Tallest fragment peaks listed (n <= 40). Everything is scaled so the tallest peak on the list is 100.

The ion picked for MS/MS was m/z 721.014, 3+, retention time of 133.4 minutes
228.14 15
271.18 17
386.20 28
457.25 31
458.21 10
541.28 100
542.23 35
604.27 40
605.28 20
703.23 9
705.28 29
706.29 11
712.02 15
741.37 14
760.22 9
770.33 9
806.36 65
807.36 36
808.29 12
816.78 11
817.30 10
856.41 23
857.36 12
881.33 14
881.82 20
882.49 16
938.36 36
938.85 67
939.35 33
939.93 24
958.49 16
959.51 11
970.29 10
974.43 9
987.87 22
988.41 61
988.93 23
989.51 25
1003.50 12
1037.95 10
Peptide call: VQYQFEM(ox)ESFDSIPGLVR (0.90)
Mods: oxidation on M7
Elemental formula: C97H145N23O31S
Calculated mass: 2160.0198 Da
Matched intensity: 25%
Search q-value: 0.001
Measured neutral mass: 2160.020 Da
Ions assigned:
228.14 15 b2
271.18 17 y5++
386.20 28 none
457.25 31 none
458.21 10 none
541.28 100 y5
542.23 35 y5 M+1
604.27 40 none
605.28 20 none
703.23 9 none
705.28 29 none
706.29 11 none
712.02 15 none
741.37 14 y7
760.22 9 none
770.33 9 none
806.36 65 none
807.36 36 none
808.29 12 none
816.78 11 none
817.30 10 none
856.41 23 y8
857.36 12 y8 M+1
881.33 14 none
881.82 20 none
882.49 16 none
938.36 36 none
938.85 67 none
939.35 33 none
939.93 24 none
958.49 16 y16-H2O++
959.51 11 none
970.29 10 none
974.43 9 none
987.87 22 none
988.41 61 none
988.93 23 none
989.51 25 none
1003.50 12 y9
1037.95 10 none

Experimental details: Sample source (organism): Mus musculus. The digestion used trypsin. How were the spectra acquired? On Orbitrap Fusion Lumos, using HCD. Fragment tolerance: 0.5 m/z.